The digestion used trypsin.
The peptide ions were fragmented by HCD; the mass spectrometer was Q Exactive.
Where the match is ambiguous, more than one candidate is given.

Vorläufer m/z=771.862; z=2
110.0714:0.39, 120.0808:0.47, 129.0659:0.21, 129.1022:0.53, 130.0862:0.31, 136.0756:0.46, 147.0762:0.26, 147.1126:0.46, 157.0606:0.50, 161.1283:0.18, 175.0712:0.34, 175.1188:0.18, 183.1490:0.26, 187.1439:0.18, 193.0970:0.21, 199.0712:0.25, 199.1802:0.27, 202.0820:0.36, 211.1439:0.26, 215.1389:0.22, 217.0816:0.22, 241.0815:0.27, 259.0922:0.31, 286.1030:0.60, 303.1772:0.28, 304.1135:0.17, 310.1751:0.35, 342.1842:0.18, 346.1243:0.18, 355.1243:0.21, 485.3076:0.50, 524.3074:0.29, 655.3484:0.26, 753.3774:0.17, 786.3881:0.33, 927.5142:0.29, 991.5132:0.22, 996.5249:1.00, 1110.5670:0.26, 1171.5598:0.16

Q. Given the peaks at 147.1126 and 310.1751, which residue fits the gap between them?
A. Gap of 163.0625 observed, consistent with residue mass 163.0633 for tyrosine (Y).

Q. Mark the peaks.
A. y(1) (147.11); y(2) (310.18); y(4) (524.31); y(5) (655.35); y(6) (786.39); y(8) (996.52); y(9) (1110.57); b(2) (175.07); b(3) (304.11); y(1)-H2O (129.10); y(1)-NH3 (130.09); b(2)-H2O (157.06); b(3)-H2O (286.10); a(2) (147.08); internal PL-CO (183.15); internal TL-CO (187.14); internal SE-H2O (199.07); internal PL (211.14); internal TL (215.14); internal SE (217.08); internal EE-H2O (241.08); internal EE (259.09); internal PLM (342.18); internal SEE (346.12); imm Y (136.08)

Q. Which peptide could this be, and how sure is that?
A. SSEENPLMMTLYK
ID confidence: firm, 99%

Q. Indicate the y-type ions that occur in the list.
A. y1, y2, y4, y5, y6, y8 and y9.

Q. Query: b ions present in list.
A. b2 and b3.